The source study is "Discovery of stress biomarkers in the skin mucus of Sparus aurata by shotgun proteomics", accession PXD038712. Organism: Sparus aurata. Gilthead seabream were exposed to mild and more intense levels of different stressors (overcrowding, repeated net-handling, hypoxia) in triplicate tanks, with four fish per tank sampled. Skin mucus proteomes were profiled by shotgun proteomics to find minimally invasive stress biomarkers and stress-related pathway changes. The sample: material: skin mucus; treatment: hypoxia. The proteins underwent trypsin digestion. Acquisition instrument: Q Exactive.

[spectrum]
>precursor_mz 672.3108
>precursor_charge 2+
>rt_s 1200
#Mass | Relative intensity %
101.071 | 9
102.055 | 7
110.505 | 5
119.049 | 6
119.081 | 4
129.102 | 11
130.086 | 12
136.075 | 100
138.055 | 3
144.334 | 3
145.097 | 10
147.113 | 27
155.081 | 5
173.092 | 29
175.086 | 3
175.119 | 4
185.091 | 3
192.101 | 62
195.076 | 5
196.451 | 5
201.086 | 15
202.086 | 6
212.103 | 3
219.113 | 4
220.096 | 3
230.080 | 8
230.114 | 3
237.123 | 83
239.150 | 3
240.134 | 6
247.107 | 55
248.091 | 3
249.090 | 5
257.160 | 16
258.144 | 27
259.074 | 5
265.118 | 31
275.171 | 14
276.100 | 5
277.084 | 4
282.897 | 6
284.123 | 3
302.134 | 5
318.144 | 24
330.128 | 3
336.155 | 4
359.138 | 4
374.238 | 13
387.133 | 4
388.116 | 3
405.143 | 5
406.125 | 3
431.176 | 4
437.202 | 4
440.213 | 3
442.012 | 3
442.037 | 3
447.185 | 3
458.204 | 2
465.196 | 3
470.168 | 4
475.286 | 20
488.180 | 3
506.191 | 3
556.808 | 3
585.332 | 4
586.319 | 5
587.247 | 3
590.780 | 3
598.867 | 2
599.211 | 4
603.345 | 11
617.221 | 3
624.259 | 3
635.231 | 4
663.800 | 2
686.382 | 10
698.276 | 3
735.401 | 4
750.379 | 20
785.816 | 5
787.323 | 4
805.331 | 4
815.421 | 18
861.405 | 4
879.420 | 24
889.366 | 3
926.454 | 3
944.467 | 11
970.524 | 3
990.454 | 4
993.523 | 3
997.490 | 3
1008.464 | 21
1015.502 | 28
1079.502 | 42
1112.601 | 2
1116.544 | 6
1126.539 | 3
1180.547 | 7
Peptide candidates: {"YTAEEM(ox)QTVQK": 0.99}
Modified residues: oxidation on M6 | Theoretical neutral mass: 1342.6075 Da | Error: -0.3 ppm | Backbone bonds with an ion: 10 of 10 | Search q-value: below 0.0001 | Protein: GTPase IMAP family member 7-like (LOC115591705, A0A671V9X4) | Organism: Sparus aurata | Residues the ladder does not order: none
Annotated peaks: immonium Q at 101.071, immonium E at 102.055, y1-H2O at 129.102, y1-NH3 at 130.086, immonium Y at 136.075, internal-TA-CO at 145.097, y1 at 147.113, internal-TA-H2O at 155.081, internal-TA at 173.092, internal-AE at 201.086, internal-QT-H2O at 212.103, internal-QT at 230.114, a2 at 237.123, b2-H2O at 247.107, internal-EM(ox)-CO at 249.090, y2-H2O at 257.160, y2-NH3 at 258.144, internal-EM(ox)-H2O at 259.074, b2 at 265.118, y2 at 275.171, internal-M(ox)Q at 276.100, internal-EM(ox) at 277.084, internal-TAE-H2O at 284.123, internal-TAE at 302.134, b3-H2O at 318.144, internal-AEE at 330.128, b3 at 336.155, y3 at 374.238, internal-EM(ox)Q-H2O at 387.133, internal-EEM(ox)-H2O at 388.116, internal-EM(ox)Q at 405.143, internal-EEM(ox) at 406.125, internal-TAEE at 431.176, a4 at 437.202, y7 2+ at 440.213, b4-H2O at 447.185, b4 at 465.196, y4 at 475.286, internal-EM(ox)QT at 506.191, y5-H2O at 585.332, y5-NH3 at 586.319, y10 2+ at 590.780, y5 at 603.345, precursor-NH3 2+ at 663.800, y6-CH4SO at 686.382, y6 at 750.379, b7-CH4SO at 805.331, y7-CH4SO at 815.421, y7-H2O at 861.405, y7 at 879.420, y8-CH4SO at 944.467, y8-H2O at 990.454, y8 at 1008.464, y9-CH4SO at 1015.502, y9 at 1079.502, y10-CH4SO at 1116.544, y10 at 1180.547